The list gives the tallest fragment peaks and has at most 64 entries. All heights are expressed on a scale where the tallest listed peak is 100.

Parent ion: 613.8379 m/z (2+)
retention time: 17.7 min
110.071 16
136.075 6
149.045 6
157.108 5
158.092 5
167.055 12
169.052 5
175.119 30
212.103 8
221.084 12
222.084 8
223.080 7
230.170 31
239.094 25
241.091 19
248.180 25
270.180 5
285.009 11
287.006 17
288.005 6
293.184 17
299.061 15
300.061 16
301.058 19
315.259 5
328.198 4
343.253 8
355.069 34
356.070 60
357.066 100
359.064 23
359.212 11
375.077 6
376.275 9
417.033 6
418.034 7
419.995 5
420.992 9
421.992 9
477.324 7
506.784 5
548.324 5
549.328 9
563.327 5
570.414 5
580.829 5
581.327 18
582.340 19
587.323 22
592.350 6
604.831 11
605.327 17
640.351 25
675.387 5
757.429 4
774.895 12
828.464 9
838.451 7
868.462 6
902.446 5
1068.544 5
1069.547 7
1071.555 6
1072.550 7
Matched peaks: immonium H 110.07; y1-H2O 157.11; y1-NH3 158.09; y1 175.12; tag ion 230.17; b1 359.21; b3 587.32; precursor-H2O++ 604.83; precursor-NH3++ 605.33; y6 640.35; b5 757.43; b6 828.46; y8 868.46
Interpretation: (tmt)-ELDGLAHSR - 99%
Modifications: a TMT 6/10/11-plex tag on the N-terminus
Precursor error: -0.4 ppm
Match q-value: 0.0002
Measured neutral mass: 1225.661 Da

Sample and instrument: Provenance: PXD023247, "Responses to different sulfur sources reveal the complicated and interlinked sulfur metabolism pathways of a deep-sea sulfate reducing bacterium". Material from Oceanidesulfovibrio marinus was analysed. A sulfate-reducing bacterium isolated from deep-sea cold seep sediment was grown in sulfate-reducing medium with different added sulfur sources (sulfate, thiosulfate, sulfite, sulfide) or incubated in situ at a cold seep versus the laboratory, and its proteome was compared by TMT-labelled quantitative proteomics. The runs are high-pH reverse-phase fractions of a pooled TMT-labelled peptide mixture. Recorded for this sample: run type: fraction series; strain: CS1; material: cells. For digestion, trypsin was used. Fragment spectra were generated by HCD and measured on Q Exactive Plus.